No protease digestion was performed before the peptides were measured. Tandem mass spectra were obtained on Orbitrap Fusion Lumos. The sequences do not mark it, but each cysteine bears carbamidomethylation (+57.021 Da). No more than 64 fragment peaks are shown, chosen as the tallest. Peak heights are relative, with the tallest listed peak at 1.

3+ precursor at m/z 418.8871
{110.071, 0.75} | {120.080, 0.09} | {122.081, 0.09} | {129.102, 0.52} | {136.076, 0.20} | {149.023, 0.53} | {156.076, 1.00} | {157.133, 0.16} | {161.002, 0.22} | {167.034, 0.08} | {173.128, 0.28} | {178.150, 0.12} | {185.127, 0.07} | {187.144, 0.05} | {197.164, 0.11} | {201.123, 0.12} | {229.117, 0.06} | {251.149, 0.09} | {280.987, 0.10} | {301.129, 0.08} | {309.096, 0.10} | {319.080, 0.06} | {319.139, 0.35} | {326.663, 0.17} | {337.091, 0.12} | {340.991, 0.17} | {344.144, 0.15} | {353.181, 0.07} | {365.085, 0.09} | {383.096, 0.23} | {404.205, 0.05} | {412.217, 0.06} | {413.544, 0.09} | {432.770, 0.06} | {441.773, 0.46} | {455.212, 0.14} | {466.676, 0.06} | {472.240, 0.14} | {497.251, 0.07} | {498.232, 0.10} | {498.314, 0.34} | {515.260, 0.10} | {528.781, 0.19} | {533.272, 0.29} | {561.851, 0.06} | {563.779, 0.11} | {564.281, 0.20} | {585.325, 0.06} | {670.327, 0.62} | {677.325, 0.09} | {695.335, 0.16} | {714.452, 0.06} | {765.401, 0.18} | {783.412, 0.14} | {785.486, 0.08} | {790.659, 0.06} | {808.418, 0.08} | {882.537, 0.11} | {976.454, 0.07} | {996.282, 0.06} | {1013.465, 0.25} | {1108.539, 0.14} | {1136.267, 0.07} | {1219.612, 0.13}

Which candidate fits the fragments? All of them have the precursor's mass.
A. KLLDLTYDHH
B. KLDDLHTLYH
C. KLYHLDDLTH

The answer is B. b and y ions matched to peaks: 3 for A, 10 for B and 3 for C.

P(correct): 0.99
Assignments:
mz,ion
110.07,imm H
136.08,imm Y
156.08,y1
201.12,internal-LD-CO
229.12,internal-LD
251.15,internal-LH
301.13,y2-H2O
319.14,y2
326.66,y5-H2O^2
344.14,internal-LDD
353.18,b6-NH3^2
412.22,b7^2
455.21,b4-NH3
472.24,b4
498.23,y8-H2O^2
515.26,y4-H2O
533.27,y4
563.78,y9^2
585.33,b5
670.33,y5
765.40,y6-H2O
783.41,y6
1013.47,y8
1108.54,y9-H2O